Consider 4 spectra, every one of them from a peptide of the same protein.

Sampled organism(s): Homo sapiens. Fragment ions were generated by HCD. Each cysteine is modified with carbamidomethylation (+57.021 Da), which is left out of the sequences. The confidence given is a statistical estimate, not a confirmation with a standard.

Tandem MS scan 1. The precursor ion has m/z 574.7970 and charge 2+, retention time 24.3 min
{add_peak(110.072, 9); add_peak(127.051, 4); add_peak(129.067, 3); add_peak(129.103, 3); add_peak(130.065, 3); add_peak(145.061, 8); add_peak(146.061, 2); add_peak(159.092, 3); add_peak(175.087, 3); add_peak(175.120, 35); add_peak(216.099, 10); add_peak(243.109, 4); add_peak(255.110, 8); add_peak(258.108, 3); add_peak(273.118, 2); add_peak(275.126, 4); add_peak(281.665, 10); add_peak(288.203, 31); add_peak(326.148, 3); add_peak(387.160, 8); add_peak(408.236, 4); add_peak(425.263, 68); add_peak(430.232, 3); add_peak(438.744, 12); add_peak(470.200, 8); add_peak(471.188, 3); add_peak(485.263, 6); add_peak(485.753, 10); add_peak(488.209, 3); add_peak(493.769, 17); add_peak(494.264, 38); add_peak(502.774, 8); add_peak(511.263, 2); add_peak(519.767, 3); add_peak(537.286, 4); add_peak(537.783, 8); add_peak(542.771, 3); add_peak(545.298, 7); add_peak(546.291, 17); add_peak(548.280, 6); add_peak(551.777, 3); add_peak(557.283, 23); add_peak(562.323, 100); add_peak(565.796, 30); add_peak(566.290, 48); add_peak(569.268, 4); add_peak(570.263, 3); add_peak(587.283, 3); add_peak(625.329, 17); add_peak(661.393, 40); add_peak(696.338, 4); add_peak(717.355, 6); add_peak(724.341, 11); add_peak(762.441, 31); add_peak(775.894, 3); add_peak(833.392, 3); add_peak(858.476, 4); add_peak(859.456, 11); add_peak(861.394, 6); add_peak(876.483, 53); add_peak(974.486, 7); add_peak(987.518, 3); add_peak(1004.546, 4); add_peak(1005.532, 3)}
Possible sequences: {"GSQNTVHHIR": 0.99}
Fragment annotation: 175.120 y1; 288.203 y2; 425.263 y3; 562.323 y4; 661.393 y5; 762.441 y6; 876.483 y7; 438.744 y7++; 1004.546 y8; 502.774 y8++; 546.291 y9++; 145.061 b2; 273.118 b3; 387.160 b4; 488.209 b5; 587.283 b6; 724.341 b7; 861.394 b8; 974.486 b9; 408.236 y3-NH3; 545.298 y4-NH3; 858.476 y7-H2O; 859.456 y7-NH3; 430.232 y7-NH3++; 987.518 y8-NH3; 493.769 y8-H2O++; 494.264 y8-NH3++; 537.286 y9-H2O++; 537.783 y9-NH3++; 127.051 b2-H2O; 255.110 b3-H2O; 470.200 b5-H2O; 471.188 b5-NH3; 569.268 b6-H2O; 565.796 p-H2O++; 566.290 p-NH3++; 216.099 internal SQ; 243.109 internal QN; 275.126 internal HH; 110.072 immonium H

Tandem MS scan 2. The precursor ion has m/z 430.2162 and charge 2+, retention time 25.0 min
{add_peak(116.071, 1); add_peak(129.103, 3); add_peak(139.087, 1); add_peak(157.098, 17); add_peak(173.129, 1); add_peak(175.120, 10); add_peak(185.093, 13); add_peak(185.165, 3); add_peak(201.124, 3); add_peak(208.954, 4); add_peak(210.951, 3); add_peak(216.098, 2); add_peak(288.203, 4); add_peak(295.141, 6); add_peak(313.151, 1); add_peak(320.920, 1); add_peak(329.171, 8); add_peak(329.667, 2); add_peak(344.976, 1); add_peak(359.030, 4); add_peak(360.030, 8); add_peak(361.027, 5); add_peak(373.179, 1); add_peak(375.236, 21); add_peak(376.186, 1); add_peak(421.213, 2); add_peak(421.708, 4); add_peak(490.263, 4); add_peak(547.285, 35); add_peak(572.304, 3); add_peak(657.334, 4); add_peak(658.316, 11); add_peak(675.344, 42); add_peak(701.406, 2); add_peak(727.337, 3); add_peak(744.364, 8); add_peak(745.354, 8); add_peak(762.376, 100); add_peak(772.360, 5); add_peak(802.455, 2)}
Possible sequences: {"PSQGDSIR": 0.99}
Fragment annotation: 175.120 y1; 288.203 y2; 375.236 y3; 490.263 y4; 547.285 y5; 675.344 y6; 762.376 y7; 185.093 b2; 313.151 b3; 657.334 y6-H2O; 658.316 y6-NH3; 329.171 y6-H2O++; 744.364 y7-H2O; 745.354 y7-NH3; 373.179 y7-NH3++; 295.141 b3-H2O; 157.098 a2; 421.213 p-H2O++; 421.708 p-NH3++; 173.129 internal SI-CO; 201.124 internal SI; 216.098 internal SQ

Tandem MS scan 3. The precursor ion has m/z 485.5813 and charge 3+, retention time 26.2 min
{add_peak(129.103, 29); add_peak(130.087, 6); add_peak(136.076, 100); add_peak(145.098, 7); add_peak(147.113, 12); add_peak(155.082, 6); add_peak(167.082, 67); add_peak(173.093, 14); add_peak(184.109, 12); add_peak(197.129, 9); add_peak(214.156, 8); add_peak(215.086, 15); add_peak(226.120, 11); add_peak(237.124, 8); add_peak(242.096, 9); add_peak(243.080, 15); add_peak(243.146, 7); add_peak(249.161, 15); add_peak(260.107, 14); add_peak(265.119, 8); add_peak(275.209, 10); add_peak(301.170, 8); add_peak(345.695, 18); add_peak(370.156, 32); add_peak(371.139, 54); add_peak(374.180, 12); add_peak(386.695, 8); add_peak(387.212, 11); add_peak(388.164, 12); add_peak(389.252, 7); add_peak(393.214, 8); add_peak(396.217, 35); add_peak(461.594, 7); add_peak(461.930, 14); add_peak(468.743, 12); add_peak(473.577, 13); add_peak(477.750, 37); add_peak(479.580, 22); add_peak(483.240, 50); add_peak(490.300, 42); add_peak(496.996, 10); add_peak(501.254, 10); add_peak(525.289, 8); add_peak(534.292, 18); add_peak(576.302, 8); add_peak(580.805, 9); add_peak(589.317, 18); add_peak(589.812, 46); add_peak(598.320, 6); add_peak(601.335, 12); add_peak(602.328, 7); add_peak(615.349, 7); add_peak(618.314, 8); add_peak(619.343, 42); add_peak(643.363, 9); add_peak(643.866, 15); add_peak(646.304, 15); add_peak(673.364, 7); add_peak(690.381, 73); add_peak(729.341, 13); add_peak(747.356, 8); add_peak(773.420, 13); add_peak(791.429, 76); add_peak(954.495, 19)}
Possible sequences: {"QMQLYTAETNKK": 0.99}
Fragment annotation: 147.113 y1; 275.209 y2; 389.252 y3; 490.300 y4; 619.343 y5; 690.381 y6; 345.695 y6++; 791.429 y7; 396.217 y7++; 954.495 y8; 477.750 y8++; 534.292 y9++; 598.320 y10++; 260.107 b2; 388.164 b3; 501.254 b4; 129.103 y1-H2O; 130.087 y1-NH3; 601.335 y5-H2O; 301.170 y5-H2O++; 773.420 y7-H2O; 387.212 y7-H2O++; 468.743 y8-H2O++; 525.289 y9-H2O++; 589.317 y10-H2O++; 589.812 y10-NH3++; 242.096 b2-H2O; 243.080 b2-NH3; 370.156 b3-H2O; 371.139 b3-NH3; 483.240 b4-H2O; 646.304 b5-H2O; 747.356 b6-H2O; 479.580 p-H2O+++; 145.098 internal TA-CO; 155.082 internal TA-H2O; 173.093 internal TA; 237.124 internal YT-CO; 243.146 internal NK; 265.119 internal YT; 136.076 immonium Y

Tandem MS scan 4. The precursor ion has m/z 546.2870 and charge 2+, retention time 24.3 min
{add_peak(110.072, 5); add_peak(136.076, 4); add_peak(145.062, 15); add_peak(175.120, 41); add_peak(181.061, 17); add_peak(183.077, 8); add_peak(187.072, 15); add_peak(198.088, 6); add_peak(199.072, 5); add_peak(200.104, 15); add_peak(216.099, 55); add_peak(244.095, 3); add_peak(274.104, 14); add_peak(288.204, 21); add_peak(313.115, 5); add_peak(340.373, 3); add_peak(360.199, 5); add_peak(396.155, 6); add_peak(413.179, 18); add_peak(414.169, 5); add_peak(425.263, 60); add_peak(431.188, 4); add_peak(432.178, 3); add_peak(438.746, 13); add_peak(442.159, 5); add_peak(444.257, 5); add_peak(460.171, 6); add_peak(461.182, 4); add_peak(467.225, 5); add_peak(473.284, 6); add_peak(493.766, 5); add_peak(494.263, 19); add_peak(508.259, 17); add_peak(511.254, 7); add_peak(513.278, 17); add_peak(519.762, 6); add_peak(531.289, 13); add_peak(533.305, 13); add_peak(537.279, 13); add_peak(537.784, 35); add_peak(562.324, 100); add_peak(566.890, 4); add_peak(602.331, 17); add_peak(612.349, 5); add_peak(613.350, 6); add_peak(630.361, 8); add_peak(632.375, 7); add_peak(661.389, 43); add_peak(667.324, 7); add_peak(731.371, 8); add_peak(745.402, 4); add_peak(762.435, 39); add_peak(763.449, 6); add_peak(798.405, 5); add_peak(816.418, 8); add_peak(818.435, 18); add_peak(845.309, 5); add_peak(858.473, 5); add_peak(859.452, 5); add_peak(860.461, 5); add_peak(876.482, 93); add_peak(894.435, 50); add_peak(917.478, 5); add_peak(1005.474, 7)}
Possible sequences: {"SQNTVHHIR": 0.99}
Fragment annotation: 175.120 y1; 288.204 y2; 425.263 y3; 562.324 y4; 661.389 y5; 762.435 y6; 876.482 y7; 438.746 y7++; 216.099 b2; 431.188 b4; 667.324 b6; 858.473 y7-H2O; 859.452 y7-NH3; 493.766 y8-H2O++; 494.263 y8-NH3++; 198.088 b2-H2O; 199.072 b2-NH3; 313.115 b3-NH3; 413.179 b4-H2O; 414.169 b4-NH3; 537.279 p-H2O++; 537.784 p-NH3++; 110.072 immonium H; 860.461 y7-NH3 isotope

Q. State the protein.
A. Zinc finger protein 114 (ZNF114, Q8NC26).

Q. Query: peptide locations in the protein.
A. PSQGDSIR (140-147), GSQNTVHHIR (202-211), SQNTVHHIR (203-211), QMQLYTAETNKK (266-277).

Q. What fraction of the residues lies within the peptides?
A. Residues covered: 30; residues in the protein: 417; coverage: 7%.